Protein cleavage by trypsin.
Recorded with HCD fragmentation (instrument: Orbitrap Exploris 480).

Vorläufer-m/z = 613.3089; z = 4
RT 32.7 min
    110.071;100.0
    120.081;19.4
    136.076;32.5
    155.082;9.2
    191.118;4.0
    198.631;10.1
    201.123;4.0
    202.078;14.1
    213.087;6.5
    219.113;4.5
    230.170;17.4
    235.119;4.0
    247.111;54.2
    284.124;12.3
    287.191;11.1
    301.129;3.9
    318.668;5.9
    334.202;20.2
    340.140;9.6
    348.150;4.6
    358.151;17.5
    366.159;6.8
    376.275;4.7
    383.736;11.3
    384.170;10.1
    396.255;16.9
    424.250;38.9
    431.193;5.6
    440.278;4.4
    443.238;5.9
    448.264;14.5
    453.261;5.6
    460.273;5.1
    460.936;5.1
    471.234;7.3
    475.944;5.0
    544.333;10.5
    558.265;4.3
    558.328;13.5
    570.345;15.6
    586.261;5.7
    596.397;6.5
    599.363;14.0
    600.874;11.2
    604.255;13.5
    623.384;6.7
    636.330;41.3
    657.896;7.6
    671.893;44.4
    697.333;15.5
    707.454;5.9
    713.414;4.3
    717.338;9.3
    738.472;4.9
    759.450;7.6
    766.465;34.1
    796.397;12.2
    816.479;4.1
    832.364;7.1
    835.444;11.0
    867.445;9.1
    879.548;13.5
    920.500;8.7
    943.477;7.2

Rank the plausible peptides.
[TMT6plex]-GHPDLRPILNM[Oxidation]EDLGYHPM (0.99)

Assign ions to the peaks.
Imm-H	110.071
y2	247.111
b10++	671.893
b4	636.330
b2	424.250
Imm-Y	136.076
int(GYH)	358.151
whole tag	230.170
a2	396.255
b10+++	448.264
b8++	558.328
y5	604.255
b1	287.191
y3	384.170
y6	717.338
b13++	867.445
int(LGYH)	471.234
y7	832.364
y3-H2O	366.159
int(PD)	213.087
b4++	318.668
b6++	453.261
int(HP)	235.119
int(YH)	301.129